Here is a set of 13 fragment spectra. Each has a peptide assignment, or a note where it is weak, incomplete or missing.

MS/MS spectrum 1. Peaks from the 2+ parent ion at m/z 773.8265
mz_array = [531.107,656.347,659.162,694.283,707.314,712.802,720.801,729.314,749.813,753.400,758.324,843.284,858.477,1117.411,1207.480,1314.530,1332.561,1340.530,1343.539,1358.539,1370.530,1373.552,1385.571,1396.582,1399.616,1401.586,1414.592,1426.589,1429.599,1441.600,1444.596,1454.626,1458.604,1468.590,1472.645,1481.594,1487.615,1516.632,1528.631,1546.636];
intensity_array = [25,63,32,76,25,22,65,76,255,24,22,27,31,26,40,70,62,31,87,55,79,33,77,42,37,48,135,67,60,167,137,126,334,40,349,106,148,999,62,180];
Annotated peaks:
y(7) 858.477
y(5)-H2O 656.347
y(10)-NH3 1314.530
y(11)-H2O 1441.600
prec 1546.636
Proposed peptide: SQYEQLAEQNRK plus an iron(III) ion in place of three protons (+52.911 Da), site not determined - toss-up

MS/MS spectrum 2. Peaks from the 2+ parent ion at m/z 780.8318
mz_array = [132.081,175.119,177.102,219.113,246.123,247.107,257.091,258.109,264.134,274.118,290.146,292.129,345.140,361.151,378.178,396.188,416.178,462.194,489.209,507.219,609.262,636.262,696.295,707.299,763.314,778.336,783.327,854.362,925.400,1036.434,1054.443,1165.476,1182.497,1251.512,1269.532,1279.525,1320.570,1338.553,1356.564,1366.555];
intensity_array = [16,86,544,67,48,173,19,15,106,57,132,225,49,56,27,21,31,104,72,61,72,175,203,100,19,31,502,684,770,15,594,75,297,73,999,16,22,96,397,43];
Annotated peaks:
y(1) +R 175.119
y(2) +D 290.146
y(4) +GD 462.194
y(5) +F 609.262
y(6) +S 696.295
y(7) +S 783.327
y(8) +A 854.362
y(9) +A 925.400
y(10) +E 1054.443
y(11) +Q 1182.497
y(12) +S 1269.532
y(13) +S 1356.564
b(2) +[Carbamidomethyl]-FS 292.129
b(4) +SQ 507.219
b(5) +E 636.262
b(6) +A 707.299
b(7) +A 778.336
y(10)-H2O 1036.434
y(11)-NH3 1165.476
y(12)-H2O 1251.512
y(13)-H2O 1338.553
b(2)-H2O 274.118
b(3)-H2O 361.151
b(4)-H2O 489.209
a(1) 177.102
a(2) 264.134
internal QE 258.109
internal SQE 345.140
internal SQEA 416.178
Proposed peptide: [Carbamidomethyl]-FSSQEAASSFGDDR - likely

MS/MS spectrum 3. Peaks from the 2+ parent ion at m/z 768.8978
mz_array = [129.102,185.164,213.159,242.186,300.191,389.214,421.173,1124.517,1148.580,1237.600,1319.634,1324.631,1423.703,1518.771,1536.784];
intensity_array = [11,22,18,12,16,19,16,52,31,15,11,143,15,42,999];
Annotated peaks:
y(4) 389.214
y(11) 1124.517
y(12) +I 1237.600
y(13) +S 1324.631
y(14) +V 1423.703
b(2) +LV 213.159
b(3) +S 300.191
b(11) 1148.580
b(13) +GN 1319.634
y(1)-H2O 129.102
a(2) 185.164
prec 1536.784
Proposed peptide: LVSIGAEEIVDGNAK + a sodium ion in place of a proton (+21.982 Da) (site open) - toss-up

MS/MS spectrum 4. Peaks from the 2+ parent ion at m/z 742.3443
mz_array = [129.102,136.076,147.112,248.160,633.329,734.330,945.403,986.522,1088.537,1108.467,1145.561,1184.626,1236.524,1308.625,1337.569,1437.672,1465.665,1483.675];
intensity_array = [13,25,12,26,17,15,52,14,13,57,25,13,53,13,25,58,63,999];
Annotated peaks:
y(1) +K 147.112
y(2) +T 248.160
b(8) 945.403
b(9) +Y 1108.467
b(10) +Q 1236.524
b(11) +T 1337.569
y(1)-H2O 129.102
prec 1483.675
immonium Y 136.076
Proposed peptide: SRAEAES[Formyl]WYQTK - long shot; else S[Formyl]RAEAESWYQTK - long shot
The site of the modification is ambiguous.

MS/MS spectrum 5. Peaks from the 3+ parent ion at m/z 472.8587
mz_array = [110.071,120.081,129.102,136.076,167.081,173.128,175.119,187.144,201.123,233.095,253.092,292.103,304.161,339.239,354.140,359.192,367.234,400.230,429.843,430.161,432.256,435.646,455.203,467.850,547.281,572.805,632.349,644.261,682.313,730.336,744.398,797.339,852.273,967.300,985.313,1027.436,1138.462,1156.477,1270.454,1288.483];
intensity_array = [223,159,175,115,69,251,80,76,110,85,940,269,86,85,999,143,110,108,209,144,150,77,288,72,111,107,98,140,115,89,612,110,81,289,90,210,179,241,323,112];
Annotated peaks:
y(3) +ERK 432.256
y(4) +D 547.281
y(8) 1027.436
y(9) +E 1156.477
y(10) 2+ +M 644.261
y(10) 3+ 429.843
b(8) 985.313
b(10) +ER 1270.454
y(1)-H2O 129.102
y(9)-H2O 1138.462
b(7)-H2O 852.273
b(8)-H2O 967.300
a(2) 233.095
Proposed peptide: EMEAELEDERK with a calcium ion in place of two protons (+37.947 Da); the site is not settled - very likely

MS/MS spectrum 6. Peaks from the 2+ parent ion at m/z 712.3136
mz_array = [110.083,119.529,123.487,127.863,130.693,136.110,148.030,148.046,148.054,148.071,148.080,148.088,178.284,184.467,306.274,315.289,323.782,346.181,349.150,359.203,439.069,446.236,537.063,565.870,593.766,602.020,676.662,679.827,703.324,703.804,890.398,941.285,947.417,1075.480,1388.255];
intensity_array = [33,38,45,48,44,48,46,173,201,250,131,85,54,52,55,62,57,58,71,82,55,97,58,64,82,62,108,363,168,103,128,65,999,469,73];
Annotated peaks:
y(3) +PSR 359.203
y(4) +S 446.236
y(9) 890.398
y(10) +G 947.417
y(11) +Q 1075.480
b(3) +YGQ 349.150
prec-NH3 2+ 703.804
Proposed peptide: YGQQGS[Formyl]GSGQSPSR - long shot; else YGQQGSGS[Formyl]GQSPSR - long shot
The site of the modification is ambiguous.

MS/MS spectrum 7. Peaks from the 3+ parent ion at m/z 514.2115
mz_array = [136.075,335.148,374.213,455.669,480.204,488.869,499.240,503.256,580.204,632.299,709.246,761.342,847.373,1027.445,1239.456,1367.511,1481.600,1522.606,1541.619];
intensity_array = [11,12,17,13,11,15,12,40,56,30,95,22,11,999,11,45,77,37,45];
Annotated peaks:
y(3) +AQR 374.213
y(4) +E 503.256
y(5) +E 632.299
y(6) +E 761.342
b(4) 580.204
b(5) +E 709.246
Proposed peptide: RQLEEAEEEAQR with an iron(III) ion in place of three protons (+52.911 Da) (unlocalised) - very likely

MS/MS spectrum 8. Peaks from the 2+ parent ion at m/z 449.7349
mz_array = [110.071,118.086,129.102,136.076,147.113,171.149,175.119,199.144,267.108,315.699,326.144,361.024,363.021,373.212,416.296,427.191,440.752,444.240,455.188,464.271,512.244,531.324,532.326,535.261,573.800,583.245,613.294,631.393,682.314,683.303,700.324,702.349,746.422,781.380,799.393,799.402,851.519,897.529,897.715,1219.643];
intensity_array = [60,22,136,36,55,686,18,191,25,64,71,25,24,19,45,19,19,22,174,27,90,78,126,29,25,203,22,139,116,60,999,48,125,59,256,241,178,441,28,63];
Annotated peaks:
y(1) +V 118.086
y(4) +HEQ 512.244
y(5) +T 613.294
y(6) +S 700.324
y(7) +V 799.393
b(2) +VV 199.144
b(7) 781.380
y(6)-H2O 682.314
y(6)-NH3 683.303
a(2) 171.149
internal HE 267.108
internal STH 326.144
internal STHE 455.188
immonium H 110.071
Proposed peptide: VVSTHEQV - near certain
Precursor error: -0.4 ppm | Residues whose order the peaks leave open: H5-Q7

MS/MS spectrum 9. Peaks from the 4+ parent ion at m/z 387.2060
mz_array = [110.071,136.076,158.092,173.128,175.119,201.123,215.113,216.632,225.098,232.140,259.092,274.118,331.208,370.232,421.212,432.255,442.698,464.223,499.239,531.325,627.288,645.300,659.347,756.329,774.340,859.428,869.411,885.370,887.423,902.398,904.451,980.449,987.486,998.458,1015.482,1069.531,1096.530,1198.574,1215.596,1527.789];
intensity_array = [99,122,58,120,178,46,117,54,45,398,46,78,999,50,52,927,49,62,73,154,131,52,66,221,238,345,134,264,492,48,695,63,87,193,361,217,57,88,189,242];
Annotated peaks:
y(1) +R 175.119
y(2) +G 232.140
y(3) +V 331.208
y(4) +T 432.255
y(4) 2+ 216.632
y(5) +V 531.325
b(2) +HS 225.098
b(5) +KYE 645.300
b(6) +E 774.340
b(7) +L 887.423
b(8) +Q 1015.482
b(10) +VT 1215.596
y(1)-NH3 158.092
y(2)-NH3 215.113
b(5)-H2O 627.288
b(6)-H2O 756.329
b(7)-H2O 869.411
b(8)-NH3 998.458
b(10)-NH3 1198.574
a(7) 859.428
a(8) 987.486
internal VT-CO 173.128
internal VT 201.123
internal EE 259.092
immonium H 110.071
immonium Y 136.076
Proposed peptide: HSKYEELQVTVGR - near certain
Precursor error: +0.1 ppm | Residues whose order the peaks leave open: H1-S2, K3-E5

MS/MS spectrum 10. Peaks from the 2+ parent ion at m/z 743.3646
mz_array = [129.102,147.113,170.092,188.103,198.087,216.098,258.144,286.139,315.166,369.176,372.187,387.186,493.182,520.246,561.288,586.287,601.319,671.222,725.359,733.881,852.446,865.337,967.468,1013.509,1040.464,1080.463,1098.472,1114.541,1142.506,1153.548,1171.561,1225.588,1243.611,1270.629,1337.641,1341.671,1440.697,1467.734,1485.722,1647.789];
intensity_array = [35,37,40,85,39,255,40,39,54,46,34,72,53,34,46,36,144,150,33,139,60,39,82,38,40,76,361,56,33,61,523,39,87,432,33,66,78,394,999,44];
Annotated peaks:
y(1) +K 147.113
y(5) 561.288
y(7) +YK 852.446
y(8) +D 967.468
y(9) +F 1114.541
y(10) +G 1171.561
y(10) 2+ 586.287
y(11) +V 1270.629
y(12) +A 1341.671
b(2) +[Carbamidomethyl]-SA 216.098
b(3) +V 315.166
b(4) +G 372.187
y(1)-H2O 129.102
y(2)-H2O 258.144
y(10)-H2O 1153.548
b(2)-H2O 198.087
a(2) 188.103
prec 1485.722
internal GEV 286.139
Proposed peptide: [Carbamidomethyl]-SAVGFDYKGEVEK - likely

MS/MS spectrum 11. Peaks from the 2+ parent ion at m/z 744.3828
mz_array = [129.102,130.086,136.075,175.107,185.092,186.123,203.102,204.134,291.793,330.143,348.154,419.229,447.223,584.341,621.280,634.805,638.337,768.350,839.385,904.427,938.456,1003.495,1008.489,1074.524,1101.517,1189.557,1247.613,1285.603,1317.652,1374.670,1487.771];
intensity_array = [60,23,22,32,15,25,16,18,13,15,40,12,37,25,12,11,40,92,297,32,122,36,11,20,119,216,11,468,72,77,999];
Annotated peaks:
y(2) +GK 204.134
y(8) 904.427
y(9) +V 1003.495
y(10) +A 1074.524
y(11) +D 1189.557
y(12) +K 1317.652
y(13) +G 1374.670
b(6) 584.341
y(1)-H2O 129.102
y(1)-NH3 130.086
y(2)-H2O 186.123
Proposed peptide: LGKDAVEDLES[Formyl]VGK - likely

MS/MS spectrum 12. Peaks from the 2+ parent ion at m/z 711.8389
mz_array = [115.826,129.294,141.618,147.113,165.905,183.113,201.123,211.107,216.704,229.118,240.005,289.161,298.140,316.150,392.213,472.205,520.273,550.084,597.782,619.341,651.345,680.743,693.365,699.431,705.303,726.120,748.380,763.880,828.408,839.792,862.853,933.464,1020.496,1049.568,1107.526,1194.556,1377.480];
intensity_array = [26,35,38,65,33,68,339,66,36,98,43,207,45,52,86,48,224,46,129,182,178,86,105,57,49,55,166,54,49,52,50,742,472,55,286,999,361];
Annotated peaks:
y(1) +K 147.113
y(4) +SSA 392.213
y(5) +Q 520.273
y(6) +V 619.341
y(7) +E 748.380
y(9) +GQ 933.464
y(10) +S 1020.496
y(11) +S 1107.526
y(12) +S 1194.556
y(12) 2+ 597.782
b(2) +EV 229.118
b(3) +S 316.150
b(2)-H2O 211.107
b(3)-H2O 298.140
b(5)-H2O 472.205
a(2) 201.123
Proposed peptide: EVSSSGQEVQSSAK - near certain
Precursor error: -0.1 ppm | Residues whose order the peaks leave open: E1-V2, G6-Q7, S11-A13

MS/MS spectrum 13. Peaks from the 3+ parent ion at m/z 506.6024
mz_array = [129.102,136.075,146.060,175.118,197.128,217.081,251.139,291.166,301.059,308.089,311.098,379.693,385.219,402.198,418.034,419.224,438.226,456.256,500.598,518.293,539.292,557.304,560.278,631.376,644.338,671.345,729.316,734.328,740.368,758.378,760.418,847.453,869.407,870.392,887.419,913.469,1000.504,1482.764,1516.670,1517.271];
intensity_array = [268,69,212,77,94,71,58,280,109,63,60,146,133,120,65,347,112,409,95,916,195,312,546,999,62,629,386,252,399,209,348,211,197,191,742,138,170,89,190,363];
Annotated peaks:
y(3) +SGK 291.166
y(4) +Q 419.224
y(5) +V 518.293
y(6) +L 631.376
y(7) +E 760.418
y(8) +S 847.453
b(3) +REV 385.219
b(4) +A 456.256
b(5) +T 557.304
b(6) +N 671.345
b(7) +S 758.378
b(7) 2+ 379.693
b(8) +E 887.419
b(9) +L 1000.504
y(1)-H2O 129.102
y(4)-NH3 402.198
y(5)-NH3 2+ 251.139
b(5)-H2O 539.292
b(7)-H2O 740.368
b(8)-H2O 869.407
b(8)-NH3 870.392
prec-H2O 3+ 500.598
internal SE 217.081
Proposed peptide: REVATNSELVQSGK - near certain
Precursor error: +0.6 ppm | Residues whose order the peaks leave open: R1-V3, S12-K14

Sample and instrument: The sample derives from Mus musculus. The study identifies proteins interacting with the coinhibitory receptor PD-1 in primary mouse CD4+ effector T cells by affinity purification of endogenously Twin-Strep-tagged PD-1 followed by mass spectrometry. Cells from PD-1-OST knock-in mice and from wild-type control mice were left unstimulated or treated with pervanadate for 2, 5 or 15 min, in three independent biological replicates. Protease: trypsin. For these measurements the instrument was Orbitrap Fusion Lumos. Where isotope peaks gave a fragment's charge, it was converted to its singly charged m/z.